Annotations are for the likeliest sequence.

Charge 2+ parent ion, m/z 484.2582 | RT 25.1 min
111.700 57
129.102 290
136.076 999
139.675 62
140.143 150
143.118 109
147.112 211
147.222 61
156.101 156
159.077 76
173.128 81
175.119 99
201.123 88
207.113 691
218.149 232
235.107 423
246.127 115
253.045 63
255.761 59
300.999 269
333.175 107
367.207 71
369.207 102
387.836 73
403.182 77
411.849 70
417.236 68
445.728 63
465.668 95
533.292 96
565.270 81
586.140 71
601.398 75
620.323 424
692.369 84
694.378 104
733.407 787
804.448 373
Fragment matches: 136.08 imm. Y, 733.41 y6, 207.11 a2, 620.32 y5, 235.11 b2, 804.45 y7, 129.10 y1-H2O, 218.15 y2, 147.11 y1, 333.18 y3, 533.29 y4, 201.12 y2-NH3, 403.18 int(SK[Lactyl]D), 367.21 y6(2+)
Proposed peptides:
* YALSK[Lactyl]DAK (probable)
Mass error: -0.4 ppm
Matched intensity: 68%
Bonds covered: 7 of 7
Protein match: Phosphoglycerate kinase (LOC113211422, A0A6J1T4L8)
Neutral mass: 966.502 Da

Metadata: Origin (species): Frankliniella sp. BIOUG14947-G11. Recorded for this sample: material: whole insect; extract: anti-lactyllysine immunoaffinity enrichment. Proteolysis: trypsin. How were the spectra acquired? On Q Exactive HF, using HCD.